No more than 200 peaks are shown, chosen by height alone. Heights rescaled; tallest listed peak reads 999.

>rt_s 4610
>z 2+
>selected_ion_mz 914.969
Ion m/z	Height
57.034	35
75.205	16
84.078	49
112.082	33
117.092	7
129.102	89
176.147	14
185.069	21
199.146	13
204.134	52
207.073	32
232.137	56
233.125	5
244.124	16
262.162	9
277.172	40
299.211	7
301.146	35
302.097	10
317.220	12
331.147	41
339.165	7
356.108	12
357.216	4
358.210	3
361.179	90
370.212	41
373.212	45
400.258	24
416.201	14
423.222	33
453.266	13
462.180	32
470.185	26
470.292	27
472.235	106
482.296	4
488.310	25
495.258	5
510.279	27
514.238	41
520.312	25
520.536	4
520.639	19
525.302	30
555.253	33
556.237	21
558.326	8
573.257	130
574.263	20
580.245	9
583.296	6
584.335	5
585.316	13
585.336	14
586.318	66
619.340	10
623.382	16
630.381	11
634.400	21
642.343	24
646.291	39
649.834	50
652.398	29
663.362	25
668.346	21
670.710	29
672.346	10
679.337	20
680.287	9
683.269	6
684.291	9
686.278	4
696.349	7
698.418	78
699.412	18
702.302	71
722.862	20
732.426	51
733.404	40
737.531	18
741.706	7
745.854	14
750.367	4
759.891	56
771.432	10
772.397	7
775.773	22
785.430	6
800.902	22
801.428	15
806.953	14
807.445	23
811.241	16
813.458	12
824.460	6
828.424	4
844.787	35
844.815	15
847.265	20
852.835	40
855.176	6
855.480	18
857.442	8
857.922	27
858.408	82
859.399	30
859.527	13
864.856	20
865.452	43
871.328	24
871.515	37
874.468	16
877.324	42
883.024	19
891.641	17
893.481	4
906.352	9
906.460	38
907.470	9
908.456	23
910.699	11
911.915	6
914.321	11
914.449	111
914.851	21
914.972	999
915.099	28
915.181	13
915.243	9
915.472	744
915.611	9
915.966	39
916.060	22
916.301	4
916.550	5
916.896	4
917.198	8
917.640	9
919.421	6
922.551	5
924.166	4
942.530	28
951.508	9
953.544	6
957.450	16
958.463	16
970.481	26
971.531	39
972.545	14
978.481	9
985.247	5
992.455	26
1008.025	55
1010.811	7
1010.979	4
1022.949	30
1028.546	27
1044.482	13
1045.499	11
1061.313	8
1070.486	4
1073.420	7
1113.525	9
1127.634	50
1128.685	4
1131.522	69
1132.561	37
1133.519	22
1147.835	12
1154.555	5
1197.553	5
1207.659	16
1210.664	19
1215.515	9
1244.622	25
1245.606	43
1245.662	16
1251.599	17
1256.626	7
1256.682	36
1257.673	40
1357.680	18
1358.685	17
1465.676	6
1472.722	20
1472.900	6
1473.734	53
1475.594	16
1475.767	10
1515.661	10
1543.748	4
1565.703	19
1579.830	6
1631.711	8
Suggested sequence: DLKDILSSVGVEPDEGR [0.99]
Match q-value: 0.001
Measured neutral mass: 1827.923 Da
Cleavage: one end was not made by the enzyme
Peaks accounted for:
232.137,y2
361.179,y3
573.257,y5
702.302,y6
858.408,y8
957.450,y9
1044.482,y10
1131.522,y11
1244.622,y12
1357.680,y13
679.337,y13++
1472.722,y14
800.902,y15++
857.442,y16++
357.216,b3
472.235,b4
585.316,b5
698.418,b6
785.430,b7
971.531,b9
1028.546,b10
1127.634,b11
1256.682,b12
555.253,y5-H2O
556.237,y5-NH3
684.291,y6-H2O
514.238,y10-NH3++
1113.525,y11-H2O
668.346,b13-H2O++
906.460,p-NH3++
302.097,DEG internal
470.292,LKDI internal
574.263,y5 isotope
1358.685,y13 isotope

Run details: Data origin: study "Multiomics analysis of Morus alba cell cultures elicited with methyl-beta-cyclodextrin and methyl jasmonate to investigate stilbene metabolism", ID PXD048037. Sample from Morus alba. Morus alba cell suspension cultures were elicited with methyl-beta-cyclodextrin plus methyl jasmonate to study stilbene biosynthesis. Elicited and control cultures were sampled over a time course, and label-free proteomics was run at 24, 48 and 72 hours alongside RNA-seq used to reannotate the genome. Sample details: material: suspension culture cells; extract: total protein, phenol extraction, tryptic digest; treatment: control (unelicited); time: 72 h. Proteolysis: trypsin. Tandem mass spectra were obtained on 6550 iFunnel Q-TOF LC/MS by means of CID fragmentation.